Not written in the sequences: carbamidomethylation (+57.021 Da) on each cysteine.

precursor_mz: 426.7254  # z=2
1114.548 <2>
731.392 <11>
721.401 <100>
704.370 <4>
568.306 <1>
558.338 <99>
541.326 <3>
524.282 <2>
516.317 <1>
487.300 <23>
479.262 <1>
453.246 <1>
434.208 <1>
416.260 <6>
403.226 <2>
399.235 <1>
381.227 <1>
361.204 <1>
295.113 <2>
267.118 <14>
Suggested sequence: MYAAQLR
P(correct): 0.99
PTMs: none
Molecular formula: C37H61N11O10S
Calculated mass: 851.4324 Da
Mass error: +4.6 ppm
Bonds covered: 4 of 6
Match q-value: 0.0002
What each peak is: 267.118 a2, 295.113 b2, 361.204 y6++, 399.235 y3-NH3, 416.260 y3, 434.208 int. YAAQ, 487.300 y4, 558.338 y5, 704.370 y6-NH3, 721.401 y6

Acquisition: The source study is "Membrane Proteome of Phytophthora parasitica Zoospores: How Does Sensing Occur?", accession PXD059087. The sample under study is from Phytophthora nicotianae. Conditions of this sample: material: zoospore flagella membrane fraction; time: zoospore stage; medium: V8 liquid medium, then 2% water agar for 7 days, zoospores released in water; extract: membrane-enriched (Mem-PER), SDS-PAGE gel band in-gel tryptic digest. Digestion protease: trypsin. The instrument used was timsTOF Pro.